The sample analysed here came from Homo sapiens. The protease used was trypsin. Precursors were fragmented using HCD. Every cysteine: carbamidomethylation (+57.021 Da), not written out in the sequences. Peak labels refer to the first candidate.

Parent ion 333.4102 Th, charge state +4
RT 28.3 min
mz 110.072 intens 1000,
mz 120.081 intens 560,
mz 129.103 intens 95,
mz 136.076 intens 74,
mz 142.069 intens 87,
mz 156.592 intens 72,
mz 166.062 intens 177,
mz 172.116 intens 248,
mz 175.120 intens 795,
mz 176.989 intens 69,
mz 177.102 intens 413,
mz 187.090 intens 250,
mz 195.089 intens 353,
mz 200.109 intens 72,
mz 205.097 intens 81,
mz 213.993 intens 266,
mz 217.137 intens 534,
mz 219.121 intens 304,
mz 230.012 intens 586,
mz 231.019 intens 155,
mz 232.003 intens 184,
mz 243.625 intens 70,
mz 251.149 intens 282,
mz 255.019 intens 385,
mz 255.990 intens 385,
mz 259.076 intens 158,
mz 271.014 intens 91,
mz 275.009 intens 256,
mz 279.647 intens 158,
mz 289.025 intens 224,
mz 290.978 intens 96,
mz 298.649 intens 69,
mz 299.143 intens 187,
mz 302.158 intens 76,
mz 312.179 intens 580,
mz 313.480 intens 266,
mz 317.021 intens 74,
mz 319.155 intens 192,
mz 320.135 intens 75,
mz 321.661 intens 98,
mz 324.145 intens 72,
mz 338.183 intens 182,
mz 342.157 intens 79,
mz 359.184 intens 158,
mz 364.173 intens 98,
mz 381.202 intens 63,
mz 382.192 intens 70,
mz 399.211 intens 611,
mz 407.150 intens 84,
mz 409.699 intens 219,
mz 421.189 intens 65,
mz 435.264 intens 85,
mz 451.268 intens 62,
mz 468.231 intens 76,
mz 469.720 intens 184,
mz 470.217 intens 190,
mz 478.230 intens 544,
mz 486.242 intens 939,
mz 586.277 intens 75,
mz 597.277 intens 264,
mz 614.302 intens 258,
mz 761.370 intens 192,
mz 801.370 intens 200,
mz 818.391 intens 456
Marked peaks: 175.12 (y(1) +R), 312.18 (y(2) +H), 156.59 (y(2)^2+), 399.21 (y(3) +S), 200.11 (y(3)^2+), 486.24 (y(4) +S), 243.63 (y(4)^2+), 614.30 (y(5) +Q), 761.37 (y(6) +F), 818.39 (y(7) +G), 409.70 (y(7)^2+), 478.23 (y(8)^2+ +H), 319.16 (y(8)^3+), 381.20 (y(3)-H2O), 468.23 (y(4)-H2O), 597.28 (y(5)-NH3), 298.65 (y(5)-H2O^2+), 299.14 (y(5)-NH3^2+), 801.37 (y(7)-NH3), 469.72 (y(8)-NH3^2+), 177.10 (internal-GF-CO), 195.09 (internal-HG), 205.10 (internal-GF), 251.15 (internal-IH), 342.16 (internal-HGF), 382.19 (internal-MIH), 470.22 (internal-HGFQ), 110.07 (imm(H)), 120.08 (imm(F))
First choice: MMIHGFQSSHR
Confidence in the match: 0.99
Formula: C56H87N19O15S2 | Monoisotopic mass: 1329.6070 Da | Precursor mass error: +3.5 ppm | Protein: TIP41-like protein (TIPRL, O75663) | Species: Homo sapiens | Measured neutral mass: 1329.612 Da | Residues whose order the peaks leave open: M1-I3